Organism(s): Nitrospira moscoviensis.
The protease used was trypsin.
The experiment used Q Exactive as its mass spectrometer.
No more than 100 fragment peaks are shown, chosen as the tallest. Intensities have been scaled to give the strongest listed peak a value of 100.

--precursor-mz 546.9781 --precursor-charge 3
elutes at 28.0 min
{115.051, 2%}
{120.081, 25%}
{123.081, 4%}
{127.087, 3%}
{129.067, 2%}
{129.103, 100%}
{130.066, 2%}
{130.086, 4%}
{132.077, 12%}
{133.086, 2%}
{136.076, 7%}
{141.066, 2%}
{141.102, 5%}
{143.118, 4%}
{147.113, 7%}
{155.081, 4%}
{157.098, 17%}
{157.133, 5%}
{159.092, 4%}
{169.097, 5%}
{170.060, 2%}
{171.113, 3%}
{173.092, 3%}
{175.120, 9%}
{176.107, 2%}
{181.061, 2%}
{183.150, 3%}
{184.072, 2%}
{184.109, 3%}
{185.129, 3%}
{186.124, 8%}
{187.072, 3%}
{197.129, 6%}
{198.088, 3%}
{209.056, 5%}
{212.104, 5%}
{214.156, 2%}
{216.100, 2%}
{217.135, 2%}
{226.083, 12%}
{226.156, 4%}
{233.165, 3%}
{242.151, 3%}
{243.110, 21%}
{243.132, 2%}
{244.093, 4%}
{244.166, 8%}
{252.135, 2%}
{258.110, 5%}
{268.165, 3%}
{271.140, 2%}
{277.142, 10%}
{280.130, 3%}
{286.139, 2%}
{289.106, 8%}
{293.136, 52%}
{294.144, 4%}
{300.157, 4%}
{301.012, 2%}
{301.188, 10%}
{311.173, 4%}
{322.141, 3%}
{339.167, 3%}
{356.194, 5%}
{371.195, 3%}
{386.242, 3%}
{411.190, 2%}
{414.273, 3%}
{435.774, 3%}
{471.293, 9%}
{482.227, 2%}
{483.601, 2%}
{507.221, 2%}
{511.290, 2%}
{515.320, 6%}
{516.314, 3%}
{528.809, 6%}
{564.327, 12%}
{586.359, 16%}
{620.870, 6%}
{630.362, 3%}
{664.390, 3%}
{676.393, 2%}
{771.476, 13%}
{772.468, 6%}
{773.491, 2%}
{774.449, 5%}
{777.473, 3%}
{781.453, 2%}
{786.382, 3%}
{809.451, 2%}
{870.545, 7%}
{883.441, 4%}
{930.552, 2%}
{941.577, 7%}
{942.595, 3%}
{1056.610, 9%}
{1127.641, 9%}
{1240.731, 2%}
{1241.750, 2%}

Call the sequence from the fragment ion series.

The precursor ion (m/z 546.9781, charge 3+) has a neutral mass of 1637.912 Da.

In the y series, reading runs from the C-terminus and begins at water plus a proton (19.018):
y1 147.113: +128.095 = K
y2 244.166: +97.053 = P
y3 301.188: +57.022 = G
y4 414.273: +113.085 = L/I
y5 515.320: +101.047 = T
y6 586.359: +71.039 = A
y 771.476: +185.117 = possibly G + K (order not shown)
y 870.545: +99.069 = V
y 941.577: +71.032 = A
y 1056.610: +115.033 = D
y 1127.641: +71.031 = A
y 1240.731: +113.090 = L/I
Beyond the last y ion, up to the whole peptide (MH+): 398.19 = a stretch of undetermined residues

Start at 1.007 (a proton) and follow the b series from the N-terminus:
b 157.098: +156.091 = possibly R, or G + V (order not shown)
b 271.140: +114.042 = N

Across the two ladders, b 271.140 to the complement of y 1240.731: 128.06 = Q

From these steps alone: [gap 156.091]NQLADAV[gap 185.117]ATLGPK. Read L as L or I.

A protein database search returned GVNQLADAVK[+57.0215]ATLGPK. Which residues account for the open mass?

156.091 = GV (calculated 156.090)
185.117 = K[+57.0215] (calculated 185.116)
Calculated mass 1637.910 Da; observed 1637.912 Da.

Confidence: 90%
Marked peaks: 147.11 is y1, 244.17 is y2, 301.19 is y3, 414.27 is y4, 515.32 is y5, 586.36 is y6, 771.48 is y7, 386.24 is y7++, 870.55 is y8, 435.77 is y8++, 941.58 is y9, 471.29 is y9++, 1056.61 is y10, 528.81 is y10++, 1127.64 is y11, 564.33 is y11++, 1240.73 is y12, 620.87 is y12++, 157.10 is b2, 271.14 is b3, 130.09 is y1-NH3, 226.16 is y2-H2O, 676.39 is y13-NH3++, 129.10 is a2, 127.09 is GP-CO internal, 143.12 is AV-CO internal, 155.08 is GP internal, 157.13 is LA-CO internal, 171.11 is AV internal, 173.09 is AT internal, 185.13 is LA internal, 187.07 is AD internal, 214.16 is QL-CO internal, 242.15 is QL internal, 243.11 is NQ internal, 258.11 is ADA internal, 268.17 is LGP internal, 286.14 is DAV internal, 300.16 is LAD internal, 356.19 is NQL internal, 371.20 is LADA internal